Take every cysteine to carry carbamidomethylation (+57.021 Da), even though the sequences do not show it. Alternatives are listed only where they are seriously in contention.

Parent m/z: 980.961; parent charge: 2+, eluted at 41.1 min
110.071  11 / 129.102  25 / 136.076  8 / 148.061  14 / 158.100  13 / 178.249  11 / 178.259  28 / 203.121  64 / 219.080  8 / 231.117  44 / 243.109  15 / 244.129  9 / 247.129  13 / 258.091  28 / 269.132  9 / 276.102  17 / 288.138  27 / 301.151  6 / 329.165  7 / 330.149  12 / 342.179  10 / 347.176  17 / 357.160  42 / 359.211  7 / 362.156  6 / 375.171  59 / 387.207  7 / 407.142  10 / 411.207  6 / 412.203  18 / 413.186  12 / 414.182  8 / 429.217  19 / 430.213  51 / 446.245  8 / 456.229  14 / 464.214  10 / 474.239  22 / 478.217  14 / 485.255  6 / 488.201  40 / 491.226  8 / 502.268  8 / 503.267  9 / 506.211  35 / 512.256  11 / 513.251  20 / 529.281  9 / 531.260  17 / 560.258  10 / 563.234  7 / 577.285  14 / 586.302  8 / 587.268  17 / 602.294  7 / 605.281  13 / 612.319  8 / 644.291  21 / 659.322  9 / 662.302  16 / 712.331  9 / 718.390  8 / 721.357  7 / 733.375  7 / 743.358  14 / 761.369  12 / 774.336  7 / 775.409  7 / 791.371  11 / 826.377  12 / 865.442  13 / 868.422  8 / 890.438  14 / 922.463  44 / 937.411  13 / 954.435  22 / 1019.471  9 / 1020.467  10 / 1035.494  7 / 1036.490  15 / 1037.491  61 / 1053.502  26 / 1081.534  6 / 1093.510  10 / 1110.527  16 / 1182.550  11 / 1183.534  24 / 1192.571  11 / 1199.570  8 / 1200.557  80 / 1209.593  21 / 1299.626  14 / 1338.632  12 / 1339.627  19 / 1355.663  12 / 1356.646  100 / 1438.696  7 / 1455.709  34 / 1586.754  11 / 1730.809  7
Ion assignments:
  148.061 y1 +E
  247.129 y2 +V
  865.442 y7
  922.463 y8 +G
  1037.491 y9 +N(deam)
  1200.557 y10 +Y
  1299.626 y11 +V
  1356.646 y12 +G
  1455.709 y13 +V
  1730.809 y16 +GSM
  231.117 b2 +MV
  288.138 b3 +G
  375.171 b4 +S
  506.211 b5 +M
  605.281 b6 +V
  662.302 b7 +G
  761.369 b8 +V
  1020.467 y9-17
  1182.550 y10-18
  1183.534 y10-17
  1338.632 y12-18
  1339.627 y12-17
  1438.696 y13-17
  357.160 b4-18
  488.201 b5-18
  587.268 b6-18
  644.291 b7-18
  743.358 b8-18
  203.121 a2
  347.176 a4
  478.217 a5
  577.285 a6
  733.375 a8
  219.080 int SM
  243.109 int NQ
  244.129 int VGS
  258.091 int GSM-18
  276.102 int GSM
  301.151 int N(deam)GK
  342.179 int NQV
  387.207 int MVGV
  464.214 int YN(deam)GK
  491.226 int TFNQ
  136.076 immonium Y
Peptide: MVGSMVGVYN(deam)GKTFNQVE
Reliability: 0.99
Mods: deamidation on N10; Elemental formula: C85H133N21O28S2; Calculated mass: 1959.9070 Da; Source protein: Small ribosomal subunit protein uS19 (RPS15, P62841); Position in protein: 89-106; Organism: Homo sapiens; Observed mass: 1959.907 Da

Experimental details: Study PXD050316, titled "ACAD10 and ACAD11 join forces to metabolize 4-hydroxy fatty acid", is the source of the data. Material from Homo sapiens was analysed. Experimental condition: material: cell lysate affinity pull-down; extract: anti-HA pull-down. Protein cleavage by Glu-C. Spectra from Orbitrap Fusion Lumos, fragmentation method HCD.